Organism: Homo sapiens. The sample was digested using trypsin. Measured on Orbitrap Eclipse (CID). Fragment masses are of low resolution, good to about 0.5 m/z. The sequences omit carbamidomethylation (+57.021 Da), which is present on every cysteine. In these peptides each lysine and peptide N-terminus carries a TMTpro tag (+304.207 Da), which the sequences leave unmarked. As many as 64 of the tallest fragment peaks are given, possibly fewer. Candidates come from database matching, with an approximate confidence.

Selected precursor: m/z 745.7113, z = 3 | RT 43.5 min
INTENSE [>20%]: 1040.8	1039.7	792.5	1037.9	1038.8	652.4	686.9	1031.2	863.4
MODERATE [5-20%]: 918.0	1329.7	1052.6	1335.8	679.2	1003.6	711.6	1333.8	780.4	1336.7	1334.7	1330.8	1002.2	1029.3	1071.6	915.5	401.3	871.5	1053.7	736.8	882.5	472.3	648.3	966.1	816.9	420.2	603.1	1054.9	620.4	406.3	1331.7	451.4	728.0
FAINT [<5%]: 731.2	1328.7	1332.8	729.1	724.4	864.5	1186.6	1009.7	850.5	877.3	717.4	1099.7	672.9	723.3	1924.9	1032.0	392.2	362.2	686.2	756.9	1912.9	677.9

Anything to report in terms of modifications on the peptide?
Modifications to report: none.

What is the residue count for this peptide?
The peptide is 14 residues long.

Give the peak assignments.
401.3 -> y3, 472.3 -> y4, 863.4 -> y7, 648.3 -> y8++, 756.9 -> y10++, 792.5 -> y11++, 915.5 -> y13++, 406.3 -> b1, 652.4 -> b3, 723.3 -> b4, 780.4 -> b5, 686.9 -> b7++, 816.9 -> b9++, 882.5 -> b10++, 918.0 -> b11++, 1031.2 -> b13++, 677.9 -> b7-H2O++, 864.5 -> y7 isotope

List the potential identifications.
TMDAGCKPYMAPER
P(correct): 99%

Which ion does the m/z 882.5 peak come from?
Assignment for m/z 882.5: b10++, i.e. the first 10 residues (TMDAGCKPYM), charge 2+.

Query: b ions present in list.
b1, b3, b4, b5, b7, b9, b10, b11 and b13.

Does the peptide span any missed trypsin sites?
There are none.

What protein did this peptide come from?
Dual specificity mitogen-activated protein kinase kinase 3 (MAP2K3, P46734), residues 222 to 235.